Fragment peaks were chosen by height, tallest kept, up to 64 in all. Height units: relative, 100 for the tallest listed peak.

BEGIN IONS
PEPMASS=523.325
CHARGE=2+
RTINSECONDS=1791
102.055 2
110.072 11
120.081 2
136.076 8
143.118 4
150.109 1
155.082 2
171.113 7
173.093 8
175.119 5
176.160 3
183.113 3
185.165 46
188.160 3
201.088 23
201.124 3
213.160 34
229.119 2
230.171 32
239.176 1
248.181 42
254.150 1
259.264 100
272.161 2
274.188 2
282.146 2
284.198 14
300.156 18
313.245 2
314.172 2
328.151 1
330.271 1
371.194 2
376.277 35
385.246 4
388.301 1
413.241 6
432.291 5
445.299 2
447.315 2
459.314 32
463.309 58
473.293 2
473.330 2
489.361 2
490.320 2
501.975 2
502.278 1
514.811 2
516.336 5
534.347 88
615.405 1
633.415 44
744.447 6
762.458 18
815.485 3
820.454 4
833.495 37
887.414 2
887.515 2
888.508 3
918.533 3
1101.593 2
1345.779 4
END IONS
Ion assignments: 376.277 y1 | 463.309 y2 | 534.347 y3 | 633.415 y4 | 762.458 y5 | 833.495 y6 | 213.160 b2 | 284.198 b3 | 413.241 b4 | 445.299 y2-H2O | 516.336 y3-H2O | 615.405 y4-H2O | 744.447 y5-H2O | 815.485 y6-H2O | 185.165 a2 | 385.246 a4 | 514.811 precursor-NH3++ | 143.118 int. VA-CO | 171.113 int. VA | 173.093 int. AE-CO | 201.088 int. AE | 201.124 int. EV-CO | 229.119 int. EV | 282.146 int. VAE-H2O | 300.156 int. VAE | 371.194 int. AEVA | 102.055 imm E | 230.171 tag ion
Rank 1: LVAEVASK(tmt)
Reliability: firm
Molecular formula: C44[13C]4H85N10[15N]O14
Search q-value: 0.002
Protein: Chaperonin GroEL (groEL, P28598)
Residues: 72-79
Organism: Bacillus subtilis

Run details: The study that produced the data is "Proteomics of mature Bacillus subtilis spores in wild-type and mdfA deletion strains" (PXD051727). The sample is from Bacillus subtilis PY79. Conditions of this sample: strain: PY79; material: mature spores; extract: high pH reversed-phase peptide fraction; fraction: 2. The protein sample was treated with trypsin for digestion. The mass spectrometer used for acquisition was Orbitrap Fusion.